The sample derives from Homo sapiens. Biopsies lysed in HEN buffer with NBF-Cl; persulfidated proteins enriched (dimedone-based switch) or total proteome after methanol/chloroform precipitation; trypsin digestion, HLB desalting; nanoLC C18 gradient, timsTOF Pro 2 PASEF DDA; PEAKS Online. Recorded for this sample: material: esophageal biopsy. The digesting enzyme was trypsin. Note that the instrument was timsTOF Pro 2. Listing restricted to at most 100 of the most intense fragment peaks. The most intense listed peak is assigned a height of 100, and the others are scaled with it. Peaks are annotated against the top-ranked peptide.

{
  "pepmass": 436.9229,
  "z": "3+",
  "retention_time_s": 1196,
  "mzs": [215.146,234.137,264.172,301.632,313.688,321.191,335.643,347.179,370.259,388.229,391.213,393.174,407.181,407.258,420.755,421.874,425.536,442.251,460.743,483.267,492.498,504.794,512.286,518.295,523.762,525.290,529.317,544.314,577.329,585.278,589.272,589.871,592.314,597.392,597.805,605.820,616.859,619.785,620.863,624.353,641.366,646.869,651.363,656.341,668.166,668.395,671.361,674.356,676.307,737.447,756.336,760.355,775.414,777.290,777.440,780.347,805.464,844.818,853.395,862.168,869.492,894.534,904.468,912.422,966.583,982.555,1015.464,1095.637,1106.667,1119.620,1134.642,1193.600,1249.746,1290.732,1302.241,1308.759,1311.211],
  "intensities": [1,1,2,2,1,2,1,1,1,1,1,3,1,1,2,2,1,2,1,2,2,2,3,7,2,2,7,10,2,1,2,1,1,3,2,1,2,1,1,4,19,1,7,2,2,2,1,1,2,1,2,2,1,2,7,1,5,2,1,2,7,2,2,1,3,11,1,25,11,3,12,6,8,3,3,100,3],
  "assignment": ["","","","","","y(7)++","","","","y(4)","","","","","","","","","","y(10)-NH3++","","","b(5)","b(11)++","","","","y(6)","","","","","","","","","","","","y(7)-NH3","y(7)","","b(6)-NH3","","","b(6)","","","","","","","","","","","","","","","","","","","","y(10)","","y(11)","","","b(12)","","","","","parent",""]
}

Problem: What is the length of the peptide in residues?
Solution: Its length is 13 residues.

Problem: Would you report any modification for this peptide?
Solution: The answer is no.

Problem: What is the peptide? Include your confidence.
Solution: GRLNARPGVGGVR, 0.99

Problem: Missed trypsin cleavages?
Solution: The count is 1, after R2.

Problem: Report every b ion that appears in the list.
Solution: b5, b6, b11 and b12.